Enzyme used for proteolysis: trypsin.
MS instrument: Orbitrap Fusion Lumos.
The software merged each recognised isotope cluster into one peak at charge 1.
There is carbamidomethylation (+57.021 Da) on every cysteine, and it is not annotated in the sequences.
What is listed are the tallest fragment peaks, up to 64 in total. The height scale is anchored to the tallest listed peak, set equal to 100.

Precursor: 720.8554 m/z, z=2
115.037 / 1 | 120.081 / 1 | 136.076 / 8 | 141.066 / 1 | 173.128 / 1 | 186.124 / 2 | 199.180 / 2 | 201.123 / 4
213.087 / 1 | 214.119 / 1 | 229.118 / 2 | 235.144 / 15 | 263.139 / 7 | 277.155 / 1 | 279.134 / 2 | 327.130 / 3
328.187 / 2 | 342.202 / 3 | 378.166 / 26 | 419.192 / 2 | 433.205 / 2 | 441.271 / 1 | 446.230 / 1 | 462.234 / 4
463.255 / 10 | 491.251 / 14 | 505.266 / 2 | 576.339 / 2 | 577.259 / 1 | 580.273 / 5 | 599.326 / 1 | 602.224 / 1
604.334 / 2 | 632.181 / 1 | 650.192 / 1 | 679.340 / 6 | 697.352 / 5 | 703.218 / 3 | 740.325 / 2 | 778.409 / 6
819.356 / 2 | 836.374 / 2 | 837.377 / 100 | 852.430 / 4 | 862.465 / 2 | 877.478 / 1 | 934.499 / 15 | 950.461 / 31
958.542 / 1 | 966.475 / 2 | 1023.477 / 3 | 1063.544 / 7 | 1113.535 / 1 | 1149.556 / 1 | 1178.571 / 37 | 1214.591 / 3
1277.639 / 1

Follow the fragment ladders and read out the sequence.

The precursor sits at m/z 720.8554 with charge 2+, so the neutral mass is 1439.696 Da.

In the y series, reading runs from the C-terminus and begins at water plus a proton (19.018):
y? 462.234: +443.216 = an unassigned stretch
y? 577.259: +115.025 = D
y? 740.325: +163.066 = Y
y? 837.377: +97.052 = P
y? 950.461: +113.084 = L/I
y? 1063.544: +113.083 = L/I
y? 1178.571: +115.027 = D
y? 1277.639: +99.068 = V
Spacing between the final y ion and MH+: 163.06 = Y

b ions: N-terminus first, starting mass one proton (1.007):
b2 263.139: +262.132 = a gap that could be V + Y
b3 378.166: +115.027 = D
b4 491.251: +113.085 = L/I
b5 604.334: +113.083 = L/I

Putting the steps together: YVDLLPYD[443.216]. This is not a full sequence. Read L as L or I.

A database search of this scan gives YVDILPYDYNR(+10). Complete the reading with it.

443.216 = YNR(+10) (calculated 443.216)
The whole peptide comes to 1439.696 Da, against 1439.696 measured.

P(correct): 99%
Ions assigned: y3 = 462.234 | y4 = 577.259 | y5 = 740.325 | y6 = 837.377 | y6 2+ = 419.192 | y7 = 950.461 | y8 = 1063.544 | y9 = 1178.571 | y10 = 1277.639 | b2 = 263.139 | b3 = 378.166 | b4 = 491.251 | b5 = 604.334 | a2 = 235.144 | a4 = 463.255 | a5 = 576.339 | internal DI-CO = 201.123 | internal DI = 229.118 | internal VDI = 328.187 | internal DIL = 342.202 | internal VDIL = 441.271 | immonium Y = 136.076